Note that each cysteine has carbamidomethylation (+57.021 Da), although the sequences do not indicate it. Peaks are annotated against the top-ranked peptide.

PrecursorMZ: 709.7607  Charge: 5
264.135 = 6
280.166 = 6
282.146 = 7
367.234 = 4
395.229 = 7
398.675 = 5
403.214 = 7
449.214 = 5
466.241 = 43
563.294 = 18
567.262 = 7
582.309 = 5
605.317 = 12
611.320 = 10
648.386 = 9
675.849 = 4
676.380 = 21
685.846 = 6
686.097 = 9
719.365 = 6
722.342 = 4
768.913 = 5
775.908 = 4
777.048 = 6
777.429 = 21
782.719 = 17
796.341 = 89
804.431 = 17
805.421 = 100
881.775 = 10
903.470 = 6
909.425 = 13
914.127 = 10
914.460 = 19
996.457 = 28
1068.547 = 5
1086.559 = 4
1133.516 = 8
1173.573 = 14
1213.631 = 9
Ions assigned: 796.341 (y6) | 398.675 (y6²⁺) | 909.425 (y7 +I) | 996.457 (y8 +S) | 1133.516 (y9 +H) | 567.262 (y9²⁺) | 722.342 (y13²⁺) | 1173.573 (y22²⁺) | 782.719 (y22³⁺) | 881.775 (y25³⁺ +PSL) | 914.127 (y26³⁺ +P) | 466.241 (b4) | 563.294 (b5 +P) | 676.380 (b6 +L) | 805.421 (b7 +E) | 403.214 (b7²⁺) | 1086.559 (b10 +PPS) | 449.214 (b4-NH3) | 1068.547 (b10-H2O) | 648.386 (a6) | 777.429 (a7) | 264.135 (int. PPS-H2O) | 282.146 (int. PPS) | 395.229 (int. PPSL) | 914.460 (y26³⁺ 13C)
Best hit: RPPDPLEPPSLPAERPGPPTPAAAHSIPYNSCR [good, 90%]
Modifications: only the fixed ones
Theoretical neutral mass: 3543.7681 Da
Precursor mass error: -0.3 ppm
Cleavages seen: 12 of 32
Protein's organism: Homo sapiens
Measured neutral mass: 3543.767 Da
Order taken from the database: R1-D4, P9-S10, P12-T20, P21-A24, P28-R33

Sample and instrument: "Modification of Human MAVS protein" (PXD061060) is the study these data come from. Species sampled: Homo sapiens. Experimental condition: strain: HEK293; material: immunoprecipitated MAVS protein gel band; genotype: MAVS overexpression (plasmid transfection); time: 24 h after transfection; extract: MAVS immunoprecipitation, in-gel trypsin digest. Digestion was done with trypsin. The measurements used Orbitrap Exploris 480 as the mass spectrometer and HCD for fragmentation.